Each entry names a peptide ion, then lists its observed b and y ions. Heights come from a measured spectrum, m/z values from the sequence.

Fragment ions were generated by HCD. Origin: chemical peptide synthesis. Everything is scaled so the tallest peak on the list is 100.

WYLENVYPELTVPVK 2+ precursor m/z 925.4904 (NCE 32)
147.113 17 y1
343.234 100 y3
350.150 78 b2
442.302 16 y4
463.234 22 b3
543.350 14 y5
592.277 9 b4
656.434 11 y6
706.320 8 b5
805.388 14 b6
882.529 93 y8
968.451 6 b7
1045.593 95 y9
1144.661 15 y10
1258.704 31 y11
1387.747 25 y12
1500.831 26 y13

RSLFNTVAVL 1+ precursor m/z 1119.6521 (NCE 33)
357.224 17 b3
504.293 26 b4
618.336 31 b5
719.383 39 b6
818.452 35 b7
889.489 55 b8
988.557 100 b9

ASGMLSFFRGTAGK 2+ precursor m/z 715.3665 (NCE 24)
147.113 8 y1
159.076 3 b2
204.134 15 y2
275.171 8 y3
347.138 23 b4
433.241 5 y5
460.222 14 b5
542.301 8 y10++
607.821 16 y11++
636.332 47 y12++
679.848 33 y13++
736.410 19 y7
883.478 35 y8
970.510 100 y9
997.492 5 b9
1083.595 46 y10
1155.562 6 b11
1226.599 22 b12
1283.620 8 b13

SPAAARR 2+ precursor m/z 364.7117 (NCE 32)
175.119 94 y1
185.092 14 b2
321.196 100 y6++
473.294 20 y4
544.331 15 y5

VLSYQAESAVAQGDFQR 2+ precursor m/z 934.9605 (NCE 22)
175.119 9 y1
213.160 10 b2
300.192 8 b3
303.178 7 y2
450.246 13 y3
463.255 4 b4
565.273 8 y4
591.314 18 b5
604.289 1 y11++
622.294 56 y5
639.807 1 y12++
662.351 15 b6
703.837 6 y13++
750.353 46 y6
785.368 12 y14++
791.393 16 b7
821.390 100 y7
828.884 14 y15++
878.425 7 b8
885.426 3 y16++
920.458 49 y8
949.463 20 b9
991.496 25 y9
1048.531 28 b10
1078.528 42 y10
1119.568 12 b11
1207.570 31 y11
1247.627 10 b12
1278.607 37 y12
1304.648 2 b13
1406.666 15 y13
1419.675 2 b14
1566.743 1 b15
1569.729 2 y14
1656.761 5 y15
1694.802 2 b16

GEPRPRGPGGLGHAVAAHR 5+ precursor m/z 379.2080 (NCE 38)
156.593 17 y2++
175.119 76 y1
187.071 10 b2
192.111 7 y3++
227.630 8 y4++
254.477 8 y7+++
277.164 3 y5++
311.179 2 y9+++
312.178 32 y2
312.682 2 y6++
347.193 7 b6++
375.704 3 b7++
381.212 9 y7++
383.215 36 y3
409.723 3 y8++
423.558 13 b13+++
440.225 5 b4
452.741 7 b9++
454.252 98 y4
481.252 27 b10++
523.286 3 y11++
537.794 12 b11++
553.320 42 y5
566.305 100 b12++
624.358 38 y6
634.834 17 b13++
670.353 5 b14++
1131.602 2 b12

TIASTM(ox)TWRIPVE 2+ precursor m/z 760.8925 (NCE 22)
148.060 9 y1
215.139 25 b2
286.176 13 b3
344.182 100 y3
457.266 18 y4
532.763 7 b9++
589.305 18 b10++
613.367 22 y5
618.308 6 y10++
637.832 16 b11++
653.827 23 y11++
687.366 43 b12++
799.446 8 y6
900.494 11 y7
1047.529 8 y8
1064.519 18 b9
1148.577 9 y9
1177.603 81 b10
1235.609 15 y10
1306.646 19 y11

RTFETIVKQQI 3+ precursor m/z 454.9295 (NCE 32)
132.102 31 y1
258.156 10 b2
260.160 3 y2
318.161 3 b5++
388.219 6 y3
405.224 46 b3
479.782 2 y8++
488.285 6 b8++
516.314 25 y4
534.267 77 b4
552.314 11 b9++
615.382 40 y5
635.315 100 b5
728.466 4 y6
748.399 26 b6
847.467 18 b7
975.562 12 b8

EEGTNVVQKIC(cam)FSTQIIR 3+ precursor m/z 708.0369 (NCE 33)
175.119 55 y1
259.092 15 b2
288.203 18 y2
529.346 15 y4
630.393 19 y5
633.355 22 y10++
697.385 10 y11++
717.425 46 y6
746.919 17 y12++
864.494 54 y7
932.509 9 y16++
1024.524 100 y8
1137.609 57 y9
1265.703 26 y10
1393.762 15 y11